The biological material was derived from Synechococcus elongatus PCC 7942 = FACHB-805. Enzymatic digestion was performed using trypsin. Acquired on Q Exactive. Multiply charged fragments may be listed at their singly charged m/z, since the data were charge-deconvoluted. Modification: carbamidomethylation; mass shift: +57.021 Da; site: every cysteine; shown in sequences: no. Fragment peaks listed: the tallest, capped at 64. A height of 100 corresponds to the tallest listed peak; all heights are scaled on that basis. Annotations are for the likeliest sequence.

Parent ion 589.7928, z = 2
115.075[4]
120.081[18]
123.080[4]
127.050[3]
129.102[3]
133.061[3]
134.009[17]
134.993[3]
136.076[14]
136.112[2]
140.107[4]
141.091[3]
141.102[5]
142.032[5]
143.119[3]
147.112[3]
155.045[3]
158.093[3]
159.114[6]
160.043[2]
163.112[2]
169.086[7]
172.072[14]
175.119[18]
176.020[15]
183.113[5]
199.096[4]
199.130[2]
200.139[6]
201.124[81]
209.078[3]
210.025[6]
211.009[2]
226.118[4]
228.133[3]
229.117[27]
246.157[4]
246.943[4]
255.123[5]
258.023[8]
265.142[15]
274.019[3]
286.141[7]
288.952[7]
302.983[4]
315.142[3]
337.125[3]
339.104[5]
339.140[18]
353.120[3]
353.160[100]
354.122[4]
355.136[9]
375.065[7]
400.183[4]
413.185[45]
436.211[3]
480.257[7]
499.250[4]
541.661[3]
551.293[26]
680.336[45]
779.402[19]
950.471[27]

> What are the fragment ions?
175.119 y1 +R; 246.157 y2 +A; 480.257 y4 +AY; 551.293 y5 +A; 680.336 y6 +E; 779.402 y7 +V; 950.471 y9 +GN; 229.117 b2 +DL; 286.141 b3 +G; 400.183 b4 +N; 499.250 b5 +V; 158.093 y1-NH3; 201.124 a2; 172.072 internal GN; 136.076 imm. Y

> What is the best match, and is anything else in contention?
DLGNVEAAYAR
Estimated probability: 99%

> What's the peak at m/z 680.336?
Assignment for m/z 680.336: y6, i.e. the last 6 residues (EAAYAR), charge 1+.

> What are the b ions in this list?
b2, b3, b4 and b5.